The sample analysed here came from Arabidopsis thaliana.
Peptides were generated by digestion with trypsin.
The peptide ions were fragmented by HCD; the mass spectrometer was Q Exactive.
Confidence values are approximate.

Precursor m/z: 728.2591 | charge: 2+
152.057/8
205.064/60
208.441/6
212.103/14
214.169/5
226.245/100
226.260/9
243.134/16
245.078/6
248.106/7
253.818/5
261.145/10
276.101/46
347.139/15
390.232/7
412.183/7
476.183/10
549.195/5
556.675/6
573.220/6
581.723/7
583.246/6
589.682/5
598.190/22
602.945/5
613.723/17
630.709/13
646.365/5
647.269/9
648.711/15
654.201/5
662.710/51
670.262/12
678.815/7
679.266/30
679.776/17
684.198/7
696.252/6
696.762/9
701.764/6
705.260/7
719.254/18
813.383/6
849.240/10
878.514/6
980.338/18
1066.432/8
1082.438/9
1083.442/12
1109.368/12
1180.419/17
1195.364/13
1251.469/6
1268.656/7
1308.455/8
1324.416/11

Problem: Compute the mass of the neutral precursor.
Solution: 1454.504 Da, calculated as (m/z − 1.00728) × 2.

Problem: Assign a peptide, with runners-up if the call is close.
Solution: M[Oxidation]GAAEGNHS[Phospho]EDEI - confident, 99%

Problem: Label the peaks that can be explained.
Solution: 261.145 -> y_2, 980.338 -> y_8, 1109.368 -> y_9, 1180.419 -> y_10, 205.064 -> b_2, 276.101 -> b_3, 347.139 -> b_4, 476.183 -> b_5, 1195.364 -> b_11, 598.190 -> b_11²⁺, 1324.416 -> b_12, 662.710 -> b_12²⁺, 243.134 -> y_2-H2O, 654.201 -> y_5-H2O, 1082.438 -> y_10-H3PO4, 212.103 -> b_3-CH4SO, 412.183 -> b_5-CH4SO, 583.246 -> b_7-CH4SO, 549.195 -> b_11-H3PO4²⁺, 589.682 -> b_11-NH3²⁺, 613.723 -> b_12-H3PO4²⁺, 248.106 -> a_3, 679.266 -> precursor-H3PO4²⁺, 719.254 -> precursor-H2O²⁺, 245.078 -> internal ED, 1083.442 -> y_10-H3PO4 M+1

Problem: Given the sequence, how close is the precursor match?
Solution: The calculated value is m/z 728.2583, and the resulting error is +1.1 ppm.